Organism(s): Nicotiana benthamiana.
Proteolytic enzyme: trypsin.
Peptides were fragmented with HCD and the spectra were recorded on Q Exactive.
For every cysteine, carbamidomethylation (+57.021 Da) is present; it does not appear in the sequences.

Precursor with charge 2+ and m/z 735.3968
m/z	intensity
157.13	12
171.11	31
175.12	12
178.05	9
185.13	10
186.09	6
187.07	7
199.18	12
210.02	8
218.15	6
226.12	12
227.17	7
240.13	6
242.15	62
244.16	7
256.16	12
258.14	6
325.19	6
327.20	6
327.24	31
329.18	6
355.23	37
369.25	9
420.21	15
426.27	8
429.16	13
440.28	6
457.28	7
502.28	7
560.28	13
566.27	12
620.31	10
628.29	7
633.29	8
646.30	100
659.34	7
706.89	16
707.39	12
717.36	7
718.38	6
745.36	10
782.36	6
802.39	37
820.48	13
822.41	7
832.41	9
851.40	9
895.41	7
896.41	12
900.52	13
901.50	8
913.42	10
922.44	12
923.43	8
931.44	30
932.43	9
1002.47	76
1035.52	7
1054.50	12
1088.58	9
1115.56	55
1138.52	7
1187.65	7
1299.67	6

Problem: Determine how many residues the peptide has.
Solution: It has 15 residues.

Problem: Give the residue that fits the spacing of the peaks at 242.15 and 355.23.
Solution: The interval measures 113.08 and matches leucine or isoleucine (L/I), residue mass 113.08.

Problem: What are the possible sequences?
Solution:
1. VAAIIAEGVPESDAK, probability 99%

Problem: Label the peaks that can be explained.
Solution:
157.13 → int AI-28
171.11 → b2
185.13 → int AI
187.07 → int EG
199.18 → int II-28
218.15 → y2
227.17 → int II
242.15 → b3
256.16 → int AAI
327.24 → a4
355.23 → b4
369.25 → int AAII
420.21 → y4
429.16 → int PESD
628.29 → y6-18
646.30 → y6
802.39 → y8
913.42 → y9-18
931.44 → y9
1002.47 → y10
1115.56 → y11
1299.67 → y13

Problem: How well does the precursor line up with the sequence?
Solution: We calculate m/z 735.3959, so the error is +1.2 ppm.

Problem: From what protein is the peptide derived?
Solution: ATP citrate synthase (LOC104236939, A0A1U7XQU0, Nicotiana sylvestris), residues 106 to 120; the same sequence is also encoded elsewhere (other genes: 3).